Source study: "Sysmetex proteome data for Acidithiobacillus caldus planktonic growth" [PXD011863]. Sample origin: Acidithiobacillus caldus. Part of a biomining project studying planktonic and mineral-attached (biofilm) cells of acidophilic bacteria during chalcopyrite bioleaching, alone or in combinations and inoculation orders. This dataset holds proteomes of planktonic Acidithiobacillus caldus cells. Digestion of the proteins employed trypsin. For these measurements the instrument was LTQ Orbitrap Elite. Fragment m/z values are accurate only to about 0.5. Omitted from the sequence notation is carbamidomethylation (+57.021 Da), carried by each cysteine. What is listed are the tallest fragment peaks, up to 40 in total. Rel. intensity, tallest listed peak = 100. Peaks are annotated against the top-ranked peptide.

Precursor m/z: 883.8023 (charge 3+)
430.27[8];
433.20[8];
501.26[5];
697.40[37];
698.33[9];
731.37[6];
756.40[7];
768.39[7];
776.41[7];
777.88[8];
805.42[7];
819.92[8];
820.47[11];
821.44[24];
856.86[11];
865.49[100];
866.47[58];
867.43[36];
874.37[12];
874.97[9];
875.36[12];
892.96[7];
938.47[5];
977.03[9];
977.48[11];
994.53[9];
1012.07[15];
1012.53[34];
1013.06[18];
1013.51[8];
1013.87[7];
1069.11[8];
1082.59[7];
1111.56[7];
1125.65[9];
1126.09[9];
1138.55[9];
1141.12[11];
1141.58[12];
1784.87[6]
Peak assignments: y4 at 430.27 | y5 +A at 501.26 | y7 +PV at 697.40 | y9 +PA at 865.49 | y9^2 at 433.20 | y10 +E at 994.53 | y12 +GS at 1138.55 | y16^2 at 777.88 | y18^2 +AS at 856.86 | y21^2 +QLA at 1012.53 | y23^2 +QE at 1141.12 | b9 at 938.47 | b15^2 at 756.40 | b18 +GSE at 1784.87 | b18^2 at 892.96 | b20^2 +PA at 977.03 | b17-NH3^2 or b17-H2O^2 at 819.92 | y7 13C at 698.33 | y9 13C at 866.47
Proposed sequence: LAALQEQLAASRTSAGSEPAPVAPASR
Estimated confidence: confident
Not ruled out: none found
Modified residues: none
Precursor mass error: -1.2 ppm
Explained intensity: 59%
Cleavages seen: 10 of 26
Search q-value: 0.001
Protein's organism: Acidithiobacillus caldus
Observed mass: 2648.385 Da